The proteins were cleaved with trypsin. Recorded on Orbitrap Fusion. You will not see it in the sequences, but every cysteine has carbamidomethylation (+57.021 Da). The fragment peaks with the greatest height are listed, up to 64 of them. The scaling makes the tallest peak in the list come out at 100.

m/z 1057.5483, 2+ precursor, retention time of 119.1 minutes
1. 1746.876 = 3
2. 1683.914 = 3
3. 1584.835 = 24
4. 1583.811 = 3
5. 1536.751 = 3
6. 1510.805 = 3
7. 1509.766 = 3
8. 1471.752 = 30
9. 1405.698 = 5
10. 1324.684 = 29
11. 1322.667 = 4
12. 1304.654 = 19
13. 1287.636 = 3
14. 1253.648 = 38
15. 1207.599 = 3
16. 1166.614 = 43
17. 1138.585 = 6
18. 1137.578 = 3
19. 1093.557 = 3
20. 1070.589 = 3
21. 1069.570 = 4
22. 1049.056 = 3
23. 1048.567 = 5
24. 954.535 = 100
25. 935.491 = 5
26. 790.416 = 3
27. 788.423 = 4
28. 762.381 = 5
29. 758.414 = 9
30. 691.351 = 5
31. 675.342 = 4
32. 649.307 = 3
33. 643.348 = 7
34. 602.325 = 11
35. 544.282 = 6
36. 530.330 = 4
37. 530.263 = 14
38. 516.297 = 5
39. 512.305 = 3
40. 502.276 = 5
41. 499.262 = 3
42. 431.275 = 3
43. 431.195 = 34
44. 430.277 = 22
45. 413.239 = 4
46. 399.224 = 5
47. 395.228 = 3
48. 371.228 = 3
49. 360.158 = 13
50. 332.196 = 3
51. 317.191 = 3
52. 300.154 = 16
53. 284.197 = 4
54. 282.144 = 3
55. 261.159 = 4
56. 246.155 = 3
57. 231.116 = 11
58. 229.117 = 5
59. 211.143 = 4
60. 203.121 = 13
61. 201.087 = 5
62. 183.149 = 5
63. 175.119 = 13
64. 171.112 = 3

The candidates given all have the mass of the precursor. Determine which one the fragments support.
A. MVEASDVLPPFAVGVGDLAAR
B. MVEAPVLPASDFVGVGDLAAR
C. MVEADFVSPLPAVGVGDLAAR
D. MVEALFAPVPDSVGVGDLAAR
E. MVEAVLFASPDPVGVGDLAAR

MVEAVLFASPDPVGVGDLAAR, option E. How many b and y ions match? 10 for A, 10 for B, 10 for C, 13 for D and 20 for E.

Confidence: 0.99
Peak labels: 171.112 AV internal; 175.119 y1; 201.087 EA internal; 203.121 a2; 229.117 VE internal; 231.116 b2; 246.155 y2; 261.159 LF internal; 282.144 VEA-H2O internal; 284.197 AVL internal; 300.154 VEA internal; 317.191 y3; 332.196 LFA internal; 360.158 b3; 399.224 VEAV internal; 413.239 EAVL internal; 430.277 y4; 431.195 b4; 530.263 b5; 602.325 y6; 643.348 b6; 758.414 y8; 790.416 b7; 954.535 y10; 1069.570 y11; 1166.614 y12; 1253.648 y13; 1324.684 y14; 1471.752 y15; 1584.835 y16; 1683.914 y17